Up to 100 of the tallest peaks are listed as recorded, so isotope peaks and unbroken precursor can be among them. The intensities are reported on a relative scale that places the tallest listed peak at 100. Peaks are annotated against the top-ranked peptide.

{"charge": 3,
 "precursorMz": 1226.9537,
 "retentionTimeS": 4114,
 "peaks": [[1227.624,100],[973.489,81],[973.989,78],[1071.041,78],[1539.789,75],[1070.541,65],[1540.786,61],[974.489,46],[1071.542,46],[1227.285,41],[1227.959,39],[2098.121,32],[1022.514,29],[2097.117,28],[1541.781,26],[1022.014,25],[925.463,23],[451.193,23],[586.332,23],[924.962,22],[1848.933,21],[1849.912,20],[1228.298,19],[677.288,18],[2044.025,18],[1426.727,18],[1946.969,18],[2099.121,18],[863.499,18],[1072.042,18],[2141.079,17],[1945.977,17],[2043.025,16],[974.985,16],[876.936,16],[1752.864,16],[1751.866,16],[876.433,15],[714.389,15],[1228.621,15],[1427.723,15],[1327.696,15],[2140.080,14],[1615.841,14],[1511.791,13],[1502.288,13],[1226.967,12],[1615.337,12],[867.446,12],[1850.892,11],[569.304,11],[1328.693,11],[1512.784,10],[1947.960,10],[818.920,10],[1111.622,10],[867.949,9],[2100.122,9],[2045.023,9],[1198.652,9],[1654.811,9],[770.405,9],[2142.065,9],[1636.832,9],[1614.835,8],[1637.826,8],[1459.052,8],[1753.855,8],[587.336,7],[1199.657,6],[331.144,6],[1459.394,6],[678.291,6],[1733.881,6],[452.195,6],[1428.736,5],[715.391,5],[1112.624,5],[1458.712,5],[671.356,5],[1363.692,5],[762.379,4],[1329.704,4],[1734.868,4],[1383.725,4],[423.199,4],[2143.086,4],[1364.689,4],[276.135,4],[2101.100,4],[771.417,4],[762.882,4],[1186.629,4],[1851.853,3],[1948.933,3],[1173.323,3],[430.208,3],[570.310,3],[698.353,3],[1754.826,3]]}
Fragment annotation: 1363.692 y12, 1654.811 y15, 1751.866 y16, 876.433 y16 2+, 1848.933 y17, 924.962 y17 2+, 1945.977 y18, 973.489 y18 2+, 2043.025 y19, 1022.014 y19 2+, 2140.080 y20, 1070.541 y20 2+, 1614.835 y30 2+, 451.193 b4, 677.288 b6, 1539.789 b14, 770.405 b14 2+, 1636.832 b15, 818.920 b15 2+, 1733.881 b16, 867.446 b16 2+, 423.199 a4, 1511.791 a14, 452.195 b4 isotope, 678.291 b6 isotope, 867.949 b16 2+ isotope, 876.936 y16 2+ isotope, 925.463 y17 2+ isotope, 973.989 y18 2+ isotope, 974.489 y18 2+ 2nd isotope, 974.985 y18 2+ 3rd isotope, 1022.514 y19 2+ isotope, 1071.041 y20 2+ isotope, 1071.542 y20 2+ 2nd isotope, 1072.042 y20 2+ 3rd isotope, 1364.689 y12 isotope, 1512.784 a14 isotope, 1540.786 b14 isotope, 1541.781 b14 2nd isotope, 1615.337 y30 2+ isotope, 1615.841 y30 2+ 2nd isotope, 1637.826 b15 isotope, 1752.864 y16 isotope, 1753.855 y16 2nd isotope, 1946.969 y18 isotope, 1947.960 y18 2nd isotope, 2044.025 y19 isotope, 2045.023 y19 2nd isotope, 2141.079 y20 isotope, 2142.065 y20 2nd isotope, 2143.086 y20 3rd isotope
Ranked matches: {"(ac)-AAEHPEPPKGELQLPPPPPPGHYGAWAAQELQAR": "90%"}
PTMs: acetylation on the N-terminus
Formula: C168H248N46O48
Error: +0.4 ppm
Bonds covered: 9 of 33
Protein: Splicing factor 3B subunit 2 (Sf3b2, Q3UJB0)
Taxon: Mus musculus
Observed mass: 3677.839 Da
Order not shown by the fragments: A1-H4, P5-E6, P7-L14, P20-H22, Y23-R34

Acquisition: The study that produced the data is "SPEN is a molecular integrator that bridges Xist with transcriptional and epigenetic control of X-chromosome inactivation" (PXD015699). Biological source: Mus musculus. Sample details: material: nuclear extract; extract: GFP-trap immunoprecipitate. Peptides were generated by digestion with trypsin. The peptide ions were fragmented by HCD; the mass spectrometer was Q Exactive HF-X.